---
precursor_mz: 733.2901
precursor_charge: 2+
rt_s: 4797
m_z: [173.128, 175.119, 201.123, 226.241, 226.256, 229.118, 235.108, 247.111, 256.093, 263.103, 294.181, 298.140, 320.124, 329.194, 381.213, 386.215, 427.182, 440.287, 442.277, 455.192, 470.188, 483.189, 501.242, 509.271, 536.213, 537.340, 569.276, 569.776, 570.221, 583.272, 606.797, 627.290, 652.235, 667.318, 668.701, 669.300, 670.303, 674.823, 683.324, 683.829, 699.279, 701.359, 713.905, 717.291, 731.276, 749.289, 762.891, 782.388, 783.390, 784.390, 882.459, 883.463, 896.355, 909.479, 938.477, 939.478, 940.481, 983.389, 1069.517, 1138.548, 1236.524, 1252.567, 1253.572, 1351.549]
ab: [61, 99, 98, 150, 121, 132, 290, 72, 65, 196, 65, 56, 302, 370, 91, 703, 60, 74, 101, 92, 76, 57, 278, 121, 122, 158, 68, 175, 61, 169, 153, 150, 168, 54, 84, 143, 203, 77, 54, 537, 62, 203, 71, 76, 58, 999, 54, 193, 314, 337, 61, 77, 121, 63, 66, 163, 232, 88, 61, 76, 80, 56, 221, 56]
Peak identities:
mz,ion
175.119,y1
235.108,a2
263.103,b2
320.124,b3
329.194,y3
386.215,y4
455.192,a4
483.189,b4
501.242,y5
570.221,b5
652.235,y6
699.279,b6-H2O
717.291,b6
731.276,y7-H2O
749.289,y7
896.355,y8
983.389,y9
Suggested sequence: DFGYSFPC[Trioxidation]DGPGR
Certainty: 0.90
Chemical formula: C63H84N16O23S; Theoretical neutral mass: 1464.5616 Da; Bonds covered: 10 of 12; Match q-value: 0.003; Neutral mass: 1464.566 Da; Residues whose order the peaks leave open: D1-F2, P11-G12

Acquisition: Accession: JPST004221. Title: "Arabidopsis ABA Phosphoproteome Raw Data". The sample was prepared from Arabidopsis thaliana. Experimental condition: strain: Col-0; genotype: wild type; material: shoot; treatment: abscisic acid (ABA); dose: 50 µM; time: 90 min; extract: phosphopeptide enrichment (HAMMOC). The protease used was trypsin. The fragmentation method was HCD, and the measurements were made on Q Exactive.